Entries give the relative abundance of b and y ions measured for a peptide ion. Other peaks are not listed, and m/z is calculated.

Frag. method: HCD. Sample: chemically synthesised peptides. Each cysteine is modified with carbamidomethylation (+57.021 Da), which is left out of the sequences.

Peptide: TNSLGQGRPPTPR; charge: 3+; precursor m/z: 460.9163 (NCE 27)
216.098;16 = b2
284.166;1 = y5^2
303.130;5 = b3
390.727;6 = y7^2
454.757;7 = y8^2
483.267;82 = y9^2
539.809;28 = y10^2
567.325;6 = y5
583.325;100 = y11^2
640.347;16 = y12^2

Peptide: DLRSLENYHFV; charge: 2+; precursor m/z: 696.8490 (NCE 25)
265.155;13 = y2
402.214;13 = y3
564.775;100 = b9^2
565.277;43 = y4
638.309;74 = b10^2
639.336;48 = y10^2
679.320;4 = y5
714.378;4 = b6
828.421;9 = b7
991.484;30 = b8
1128.543;9 = b9

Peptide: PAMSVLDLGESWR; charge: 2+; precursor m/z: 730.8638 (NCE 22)
169.097;33 = b2
175.119;9 = y1
300.138;25 = b3
361.198;4 = y2
387.170;22 = b4
448.230;15 = y3
486.238;38 = b5
577.273;9 = y4
599.322;31 = b6
634.294;51 = y5
646.819;17 = y11^2
682.337;3 = y12^2
714.349;25 = b7
747.378;34 = y6
827.433;18 = b8
862.405;66 = y7
884.455;8 = b9
975.489;100 = y8
1013.497;13 = b10
1074.558;27 = y9
1161.590;46 = y10
1292.630;35 = y11
1363.667;11 = y12

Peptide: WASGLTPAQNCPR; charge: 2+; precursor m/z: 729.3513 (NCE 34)
175.119;9 = y1
258.124;9 = b2
272.172;8 = y2
345.156;4 = b3
402.177;2 = b4
421.701;8 = y7^2
432.202;1 = y3
472.224;2 = y8^2
515.261;4 = b5
546.245;6 = y4
674.304;6 = y5
745.341;6 = y6
842.394;100 = y7
943.441;29 = y8
1056.526;5 = y9
1113.547;14 = y10
1200.579;27 = y11
1271.616;10 = y12

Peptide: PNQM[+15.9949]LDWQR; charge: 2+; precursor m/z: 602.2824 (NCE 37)
175.119;35 = y1
212.103;55 = b2
303.178;16 = y2
340.162;20 = b3
487.197;7 = b4
489.257;100 = y3
604.284;43 = y4
715.308;4 = b6
717.368;44 = y5
864.403;14 = y6
992.462;8 = y7
1106.505;12 = y8

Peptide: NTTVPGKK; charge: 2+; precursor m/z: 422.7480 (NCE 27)
147.113;10 = y1
215.145;1 = y4^2
216.098;36 = b2
275.208;3 = y2
317.146;4 = b3
332.229;3 = y3
365.727;12 = y7^2
429.282;100 = y4
528.350;25 = y5
629.398;74 = y6
730.446;10 = y7

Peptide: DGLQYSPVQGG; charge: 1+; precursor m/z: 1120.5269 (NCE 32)
133.061;3 = y2
261.119;63 = y3
286.140;28 = b3
360.188;7 = y4
414.198;20 = b4
457.241;100 = y5
544.273;31 = y6
577.262;15 = b5
664.294;16 = b6
707.336;3 = y7
761.346;3 = b7
860.415;3 = b8

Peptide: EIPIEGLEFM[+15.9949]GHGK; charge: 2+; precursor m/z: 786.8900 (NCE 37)
147.113;8 = y1
204.134;37 = y2
243.134;54 = b2
340.187;100 = b3
341.193;57 = y3
398.215;67 = y4
411.184;9 = y7^2
496.237;6 = y9^2
545.250;27 = y5
560.758;10 = y10^2
617.300;6 = y11^2
639.335;16 = b6
665.827;30 = y12^2
692.318;48 = y6
821.361;41 = y7
934.445;18 = y8
991.467;73 = y9
1120.509;89 = y10
1233.593;23 = y11
1330.646;16 = y12

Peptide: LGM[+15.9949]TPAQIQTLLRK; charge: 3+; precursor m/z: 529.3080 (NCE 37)
147.113;13 = y1
171.113;34 = b2
265.195;3 = y4^2
303.214;22 = y2
315.719;2 = y5^2
318.148;15 = b3
379.748;2 = y6^2
416.298;31 = y3
419.196;16 = b4
436.290;4 = y7^2
500.319;9 = y8^2
516.249;3 = b5
529.382;38 = y4
535.838;14 = y9^2
584.364;70 = y10^2
587.286;10 = b6
630.430;94 = y5
634.888;18 = y11^2
715.344;11 = b7
736.916;5 = y13^2
758.488;100 = y6
828.428;2 = b8
871.572;61 = y7
999.631;34 = y8
1070.668;20 = y9
1167.721;39 = y10
1268.769;5 = y11

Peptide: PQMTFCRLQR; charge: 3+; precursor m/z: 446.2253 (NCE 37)
175.119;100 = y1
226.119;40 = b2
286.685;3 = y4^2
303.178;20 = y2
357.159;3 = b3
366.700;11 = y5^2
416.262;28 = y3
440.235;16 = y6^2
490.758;39 = y7^2
556.279;91 = y8^2
581.778;4 = b9^2
620.308;98 = y9^2
732.393;4 = y5
879.462;2 = y6
980.509;3 = y7

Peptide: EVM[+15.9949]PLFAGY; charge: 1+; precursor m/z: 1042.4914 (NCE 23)
376.154;13 = b3
457.208;3 = y4
473.206;1 = b4
586.291;19 = b5
667.345;100 = y6
733.359;48 = b6
804.396;62 = b7
814.380;18 = y7
861.417;18 = b8

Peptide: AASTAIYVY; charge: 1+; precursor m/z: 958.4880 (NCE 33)
143.081;9 = b2
182.081;4 = y1
230.114;8 = b3
281.150;12 = y2
331.161;38 = b4
402.198;100 = b5
515.282;35 = b6
678.346;14 = b7
777.414;2 = b8